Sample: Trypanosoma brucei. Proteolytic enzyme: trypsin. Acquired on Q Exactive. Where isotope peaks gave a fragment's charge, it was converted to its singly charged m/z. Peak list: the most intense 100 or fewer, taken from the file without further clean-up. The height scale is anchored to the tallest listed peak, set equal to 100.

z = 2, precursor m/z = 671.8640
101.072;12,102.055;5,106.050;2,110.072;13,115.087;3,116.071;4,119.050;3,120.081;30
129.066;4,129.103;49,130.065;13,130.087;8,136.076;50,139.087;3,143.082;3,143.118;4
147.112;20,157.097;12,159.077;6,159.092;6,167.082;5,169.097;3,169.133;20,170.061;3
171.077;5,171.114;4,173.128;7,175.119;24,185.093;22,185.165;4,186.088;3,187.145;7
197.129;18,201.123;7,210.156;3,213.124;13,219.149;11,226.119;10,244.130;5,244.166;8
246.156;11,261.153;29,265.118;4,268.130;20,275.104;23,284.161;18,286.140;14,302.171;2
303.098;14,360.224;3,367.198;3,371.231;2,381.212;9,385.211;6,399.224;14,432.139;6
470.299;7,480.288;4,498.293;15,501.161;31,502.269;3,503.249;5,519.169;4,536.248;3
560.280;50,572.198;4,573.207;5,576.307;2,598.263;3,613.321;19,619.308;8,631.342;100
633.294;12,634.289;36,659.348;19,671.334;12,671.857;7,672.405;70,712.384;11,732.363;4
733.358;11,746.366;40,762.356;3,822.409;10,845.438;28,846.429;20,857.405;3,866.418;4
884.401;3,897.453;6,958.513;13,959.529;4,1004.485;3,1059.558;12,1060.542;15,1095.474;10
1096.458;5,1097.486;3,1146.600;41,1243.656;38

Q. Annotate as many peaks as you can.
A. 147.112 y1 | 261.153 y2 | 360.224 y3 | 631.342 y6 | 746.366 y7 | 845.438 y8 | 958.513 y9 | 1059.558 y10 | 1146.600 y11 | 1243.656 y12 | 197.129 b2 | 284.161 b3 | 385.211 b4 | 498.293 b5 | 712.384 b7 | 129.103 y1-H2O | 130.087 y1-NH3 | 244.130 y2-NH3 | 613.321 y6-H2O | 367.198 b4-H2O | 480.288 b5-H2O | 169.133 a2 | 470.299 a5 | 268.130 PST-H2O internal | 286.140 PST internal | 302.171 STL internal | 399.224 PSTL internal

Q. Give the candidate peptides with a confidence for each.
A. VPSTLVDPSSVNK
Probability correct: 99%

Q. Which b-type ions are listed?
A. b2, b3, b4, b5 and b7.

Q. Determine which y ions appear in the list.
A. y1, y2, y3, y6, y7, y8, y9, y10, y11 and y12.